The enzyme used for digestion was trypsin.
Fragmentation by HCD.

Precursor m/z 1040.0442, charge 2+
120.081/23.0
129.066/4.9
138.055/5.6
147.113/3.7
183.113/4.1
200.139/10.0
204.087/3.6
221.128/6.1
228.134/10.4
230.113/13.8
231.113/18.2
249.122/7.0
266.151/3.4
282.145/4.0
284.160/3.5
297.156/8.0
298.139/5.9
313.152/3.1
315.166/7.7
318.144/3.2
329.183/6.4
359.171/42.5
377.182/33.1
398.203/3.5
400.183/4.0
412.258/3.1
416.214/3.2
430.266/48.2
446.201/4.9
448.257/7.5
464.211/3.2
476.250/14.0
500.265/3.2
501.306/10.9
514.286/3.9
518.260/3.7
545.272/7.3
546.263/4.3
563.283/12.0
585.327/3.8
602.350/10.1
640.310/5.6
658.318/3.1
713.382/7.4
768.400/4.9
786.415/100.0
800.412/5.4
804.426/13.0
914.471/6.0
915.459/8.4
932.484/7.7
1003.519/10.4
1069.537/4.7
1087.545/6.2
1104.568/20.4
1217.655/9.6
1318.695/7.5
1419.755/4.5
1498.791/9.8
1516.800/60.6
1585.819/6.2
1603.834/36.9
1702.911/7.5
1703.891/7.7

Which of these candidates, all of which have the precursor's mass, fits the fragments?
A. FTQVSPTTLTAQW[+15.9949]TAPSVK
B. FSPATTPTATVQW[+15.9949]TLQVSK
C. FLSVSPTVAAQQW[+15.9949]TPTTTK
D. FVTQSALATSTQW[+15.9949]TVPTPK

A, namely FTQVSPTTLTAQW[+15.9949]TAPSVK. Matched b and y fragment ions: 18 for A, 1 for B, 1 for C and 5 for D.

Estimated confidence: 0.90
Annotation:
147.11 y1
430.27 y4
501.31 y5
602.35 y6
804.43 y7
932.48 y8
1003.52 y9
1104.57 y10
1217.66 y11
1318.70 y12
1419.76 y13
1516.80 y14
1603.83 y15
1702.91 y16
249.12 b2
377.18 b3
476.25 b4
563.28 b5
412.26 y4-H2O
585.33 y6-NH3
786.42 y7-H2O
914.47 y8-H2O
915.46 y8-NH3
1087.55 y10-NH3
1498.79 y14-H2O
1585.82 y15-H2O
231.11 b2-H2O
359.17 b3-H2O
545.27 b5-H2O
221.13 a2
448.26 a4
200.14 QV-CO internal
228.13 QV internal
230.11 TQ internal
266.15 VSP-H2O internal
284.16 VSP internal
297.16 QVS-H2O internal
315.17 QVS internal
329.18 TQV internal
416.21 TQVS internal
514.29 PTTLT internal
120.08 imm F